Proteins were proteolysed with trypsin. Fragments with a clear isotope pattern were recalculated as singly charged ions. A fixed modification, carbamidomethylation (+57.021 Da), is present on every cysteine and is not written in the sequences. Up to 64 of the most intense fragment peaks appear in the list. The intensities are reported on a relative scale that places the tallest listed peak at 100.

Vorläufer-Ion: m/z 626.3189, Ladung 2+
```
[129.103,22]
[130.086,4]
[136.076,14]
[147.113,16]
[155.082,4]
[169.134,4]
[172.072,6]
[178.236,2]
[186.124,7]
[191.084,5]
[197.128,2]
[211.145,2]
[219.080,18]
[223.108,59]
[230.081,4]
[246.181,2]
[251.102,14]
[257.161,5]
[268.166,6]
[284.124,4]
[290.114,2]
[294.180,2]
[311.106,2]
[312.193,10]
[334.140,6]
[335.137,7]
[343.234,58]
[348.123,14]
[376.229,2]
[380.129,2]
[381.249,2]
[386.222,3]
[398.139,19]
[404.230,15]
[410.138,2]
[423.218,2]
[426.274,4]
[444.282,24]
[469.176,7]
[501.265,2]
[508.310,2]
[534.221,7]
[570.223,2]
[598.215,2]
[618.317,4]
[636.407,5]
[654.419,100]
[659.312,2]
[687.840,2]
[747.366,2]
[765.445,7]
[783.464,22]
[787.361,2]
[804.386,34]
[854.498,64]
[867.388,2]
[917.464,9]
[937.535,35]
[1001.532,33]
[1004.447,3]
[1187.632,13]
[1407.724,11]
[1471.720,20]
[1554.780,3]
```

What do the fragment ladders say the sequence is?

The 2+ precursor at m/z 626.3189 corresponds to a neutral mass of 1250.623 Da.

y series | from C-terminus | start H2O + H+ (19.018):
y1 147.113: +128.095 = K
y2 246.181: +99.068 = V
y3 343.234: +97.053 = P
y4 444.282: +101.048 = T
y6 654.419: +210.137 = a mass that would fit L/I + P
y7 783.464: +129.045 = E
y8 854.498: +71.034 = A
y9 1001.532: +147.034 = M(+15.99)
Whole peptide (MH+) minus the last y ion: 250.10 = a mass that would fit S + Y

b ladder, starting at 1.007 for a proton, read from the N-terminus:
b2 251.102: +250.095 = a mass that would fit S + Y
b3 398.139: +147.037 = M(+15.99)
b4 469.176: +71.037 = A
b5 598.215: +129.039 = E

Combined: [250.095 Da]M(+15.99)AE[210.137 Da]TPVK. These steps give only the mass of each gap.

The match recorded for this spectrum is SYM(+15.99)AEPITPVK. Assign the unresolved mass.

Gap 250.095 -> SY (250.095)
Gap 210.137 -> PI (210.137)
Calculated mass 1250.622 Da; observed 1250.623 Da.

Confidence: 99%
Identified fragments: 129.103 [y(1)-H2O], 130.086 [y(1)-NH3], 136.076 [imm. Y], 147.113 [y(1)], 169.134 [internal PV-CO], 191.084 [internal M(+15.99)A-CO], 197.128 [internal PV], 211.145 [internal PI], 219.080 [internal M(+15.99)A], 223.108 [a(2)], 246.181 [y(2)], 251.102 [b(2)], 294.180 [internal PIT-H2O], 311.106 [internal YM(+15.99)], 312.193 [internal PIT], 334.140 [b(3)-CH4SO], 343.234 [y(3)], 348.123 [internal M(+15.99)AE], 380.129 [b(3)-H2O], 398.139 [b(3)], 426.274 [y(4)-H2O], 444.282 [y(4)], 469.176 [b(4)], 501.265 [y(9)^2+], 508.310 [internal PITPV], 534.221 [b(5)-CH4SO], 570.223 [a(5)], 598.215 [b(5)], 636.407 [y(6)-H2O], 654.419 [y(6)], 765.445 [y(7)-H2O], 783.464 [y(7)], 854.498 [y(8)], 937.535 [y(9)-CH4SO], 1001.532 [y(9)]